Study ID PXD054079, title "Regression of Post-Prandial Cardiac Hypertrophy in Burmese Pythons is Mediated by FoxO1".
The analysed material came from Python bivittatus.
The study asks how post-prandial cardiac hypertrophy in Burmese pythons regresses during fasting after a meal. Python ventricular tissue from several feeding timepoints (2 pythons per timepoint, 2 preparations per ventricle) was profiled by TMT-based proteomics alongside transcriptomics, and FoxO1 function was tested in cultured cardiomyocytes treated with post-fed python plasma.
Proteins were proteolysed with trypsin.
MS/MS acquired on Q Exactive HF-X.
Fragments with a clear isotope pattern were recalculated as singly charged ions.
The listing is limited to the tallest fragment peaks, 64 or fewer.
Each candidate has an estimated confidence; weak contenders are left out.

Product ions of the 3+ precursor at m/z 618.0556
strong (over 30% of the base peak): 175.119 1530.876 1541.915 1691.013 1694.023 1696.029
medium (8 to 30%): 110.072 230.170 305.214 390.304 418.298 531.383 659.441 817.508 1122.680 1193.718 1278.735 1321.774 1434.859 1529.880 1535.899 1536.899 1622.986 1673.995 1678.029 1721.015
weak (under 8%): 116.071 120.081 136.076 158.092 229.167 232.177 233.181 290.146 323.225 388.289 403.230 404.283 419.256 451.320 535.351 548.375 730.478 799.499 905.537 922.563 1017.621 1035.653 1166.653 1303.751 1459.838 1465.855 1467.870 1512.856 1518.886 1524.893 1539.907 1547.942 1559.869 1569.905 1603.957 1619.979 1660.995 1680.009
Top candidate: (+304.21)-LLQASISK(+304.21)LDR [very high]
Modified residues: a TMTpro tag on the N-terminus and a TMTpro tag on K8
Chemical formula: C70[13C]14H148N18[15N]4O23
Precursor mass error: +0.6 ppm
Matched intensity: 31%
Bonds covered: 10 of 10
Protein match: Hemoglobin subunit alpha-D-like (LOC103051431, A0A9F2WBA1)
Residues: 10-20
Residues the ladder does not order: none
Labelled peaks:
158.092	y_1-NH3
175.119	y_1
290.146	y_2
305.214	whole tag
390.304	a_1
403.230	y_3
418.298	b_1
531.383	b_2
659.441	b_3
730.478	b_4
799.499	b_5-H2O
817.508	b_5
905.537	y_5-NH3
922.563	y_5
1017.621	b_7
1035.653	y_6
1122.680	y_7
1193.718	y_8
1321.774	y_9
1434.859	y_10
1678.029	b_10